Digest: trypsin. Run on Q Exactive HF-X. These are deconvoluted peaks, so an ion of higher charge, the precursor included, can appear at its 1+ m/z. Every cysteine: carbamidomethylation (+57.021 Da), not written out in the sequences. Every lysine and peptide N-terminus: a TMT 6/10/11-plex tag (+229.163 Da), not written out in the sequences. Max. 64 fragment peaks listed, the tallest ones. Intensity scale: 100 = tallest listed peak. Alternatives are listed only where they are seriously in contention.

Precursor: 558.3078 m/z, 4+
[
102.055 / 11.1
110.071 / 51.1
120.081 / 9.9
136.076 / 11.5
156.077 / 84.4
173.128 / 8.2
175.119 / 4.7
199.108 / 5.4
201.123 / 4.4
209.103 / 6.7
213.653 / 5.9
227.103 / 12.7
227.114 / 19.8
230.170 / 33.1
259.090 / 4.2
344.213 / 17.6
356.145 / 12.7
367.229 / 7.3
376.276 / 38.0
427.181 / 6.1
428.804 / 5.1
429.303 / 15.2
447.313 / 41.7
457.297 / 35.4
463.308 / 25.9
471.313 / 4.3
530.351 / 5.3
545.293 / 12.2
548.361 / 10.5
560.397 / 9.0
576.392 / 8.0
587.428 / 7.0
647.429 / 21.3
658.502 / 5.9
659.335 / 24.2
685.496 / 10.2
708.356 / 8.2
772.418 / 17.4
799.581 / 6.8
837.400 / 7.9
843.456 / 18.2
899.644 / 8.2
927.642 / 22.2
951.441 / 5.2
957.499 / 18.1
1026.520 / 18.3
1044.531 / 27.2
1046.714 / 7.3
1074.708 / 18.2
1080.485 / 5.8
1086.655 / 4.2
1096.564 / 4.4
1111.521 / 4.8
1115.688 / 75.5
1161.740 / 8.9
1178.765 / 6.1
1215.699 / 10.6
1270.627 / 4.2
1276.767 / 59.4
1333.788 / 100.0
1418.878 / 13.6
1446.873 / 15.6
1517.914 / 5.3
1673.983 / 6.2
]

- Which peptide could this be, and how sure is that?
  HYEIANSPEEAISLAK
Confidence: 0.99

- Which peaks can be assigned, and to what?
  imm E: 102.055
imm H: 110.071
imm Y: 136.076
intact tag: 230.170
PEE internal: 356.145
b1: 367.229
y1: 376.276
PEEA internal: 427.181
y2-H2O: 429.303
y2: 447.313
y3: 560.397
y4: 647.429
b3: 659.335
b4: 772.418
b5: 843.456
b6: 957.499
b7-H2O: 1026.520
b7: 1044.531
b9: 1270.627

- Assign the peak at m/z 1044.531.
  The peak at m/z 1044.531 is b7: the first 7 residues (HYEIANS), charge 1+.